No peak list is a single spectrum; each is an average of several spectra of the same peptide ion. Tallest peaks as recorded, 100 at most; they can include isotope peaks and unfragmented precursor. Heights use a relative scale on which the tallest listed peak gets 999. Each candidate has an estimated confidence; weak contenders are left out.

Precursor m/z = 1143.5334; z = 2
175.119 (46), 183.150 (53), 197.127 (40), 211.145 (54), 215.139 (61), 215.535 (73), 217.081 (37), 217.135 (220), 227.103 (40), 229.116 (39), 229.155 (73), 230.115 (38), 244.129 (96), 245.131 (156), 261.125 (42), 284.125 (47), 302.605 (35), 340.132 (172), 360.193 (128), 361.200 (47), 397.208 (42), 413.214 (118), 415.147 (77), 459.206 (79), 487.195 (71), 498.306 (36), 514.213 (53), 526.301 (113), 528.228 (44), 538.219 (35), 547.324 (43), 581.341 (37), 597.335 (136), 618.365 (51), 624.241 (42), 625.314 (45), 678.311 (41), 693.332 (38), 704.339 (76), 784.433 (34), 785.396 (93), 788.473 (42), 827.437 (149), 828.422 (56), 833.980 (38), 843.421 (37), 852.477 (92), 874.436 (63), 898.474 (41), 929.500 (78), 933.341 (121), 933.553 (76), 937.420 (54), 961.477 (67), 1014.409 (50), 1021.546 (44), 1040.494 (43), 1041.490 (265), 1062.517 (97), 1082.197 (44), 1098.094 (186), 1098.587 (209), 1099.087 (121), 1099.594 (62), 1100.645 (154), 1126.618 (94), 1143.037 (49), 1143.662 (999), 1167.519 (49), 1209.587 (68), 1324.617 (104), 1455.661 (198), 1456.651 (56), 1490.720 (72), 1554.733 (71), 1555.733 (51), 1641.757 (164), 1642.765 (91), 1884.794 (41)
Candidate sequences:
1) IDDTTVSVMDFTSGLNWQEK: 0.99
Mods: none | Cleavages seen: 10 of 19 | Protein match: Translocation and assembly module subunit TamB (tamB, P39321) | Position in protein: 147-166 | Protein's organism: Escherichia coli
Identified fragments: 1455.661 y12, 1641.757 y14, 1324.617 y11, 1062.517 y9, 1642.765 y14 iso1, 704.339 y5, 1554.733 y13, 1209.587 y10, 961.477 y8, 874.436 y7, 1456.651 y12 iso1, 1555.733 y13 iso1, 528.228 b5-H2O, 229.116 b2

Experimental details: The sample derives from Escherichia coli. Precursor fragmentation: HCD.